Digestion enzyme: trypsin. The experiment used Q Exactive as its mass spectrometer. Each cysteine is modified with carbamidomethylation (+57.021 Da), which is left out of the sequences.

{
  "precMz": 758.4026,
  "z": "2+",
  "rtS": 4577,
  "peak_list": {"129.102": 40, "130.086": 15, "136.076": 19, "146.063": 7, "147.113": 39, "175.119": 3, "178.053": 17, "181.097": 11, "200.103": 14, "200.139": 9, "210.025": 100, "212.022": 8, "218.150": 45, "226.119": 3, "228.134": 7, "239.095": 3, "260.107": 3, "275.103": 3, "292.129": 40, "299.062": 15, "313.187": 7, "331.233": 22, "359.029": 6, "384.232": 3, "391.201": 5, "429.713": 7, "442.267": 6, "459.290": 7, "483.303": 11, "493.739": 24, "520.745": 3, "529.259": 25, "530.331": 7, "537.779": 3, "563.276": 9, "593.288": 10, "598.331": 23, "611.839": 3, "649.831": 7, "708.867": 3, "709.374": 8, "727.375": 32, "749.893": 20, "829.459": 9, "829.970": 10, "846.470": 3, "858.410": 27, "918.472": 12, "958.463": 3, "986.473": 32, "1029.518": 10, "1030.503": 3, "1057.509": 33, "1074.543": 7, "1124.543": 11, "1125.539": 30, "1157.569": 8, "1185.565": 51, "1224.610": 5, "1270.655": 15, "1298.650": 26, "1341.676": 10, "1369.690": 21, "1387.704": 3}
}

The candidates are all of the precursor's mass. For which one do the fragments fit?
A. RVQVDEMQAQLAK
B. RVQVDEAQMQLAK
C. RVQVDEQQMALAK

Candidate A: RVQVDEMQAQLAK. Matched b and y ion counts: 21 for A, 16 for B and 13 for C.

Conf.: 99%
Assignments:
  147.113 y1
  218.150 y2
  331.233 y3
  459.290 y4
  530.331 y5
  918.472 y8
  384.232 b3
  483.303 b4
  598.331 b5
  727.375 b6
  858.410 b7
  429.713 b7^2
  986.473 b8
  493.739 b8^2
  1057.509 b9
  529.259 b9^2
  1185.565 b10
  593.288 b10^2
  1298.650 b11
  649.831 b11^2
  1369.690 b12
  129.102 y1-H2O
  130.086 y1-NH3
  200.139 y2-H2O
  442.267 y4-NH3
  1341.676 y12-H2O
  520.745 b9-NH3^2
  1029.518 a9
  1157.569 a10
  1270.655 a11
  749.893 p-NH3^2
  200.103 int QA
  228.134 int VQ
  260.107 int MQ
  313.187 int AQL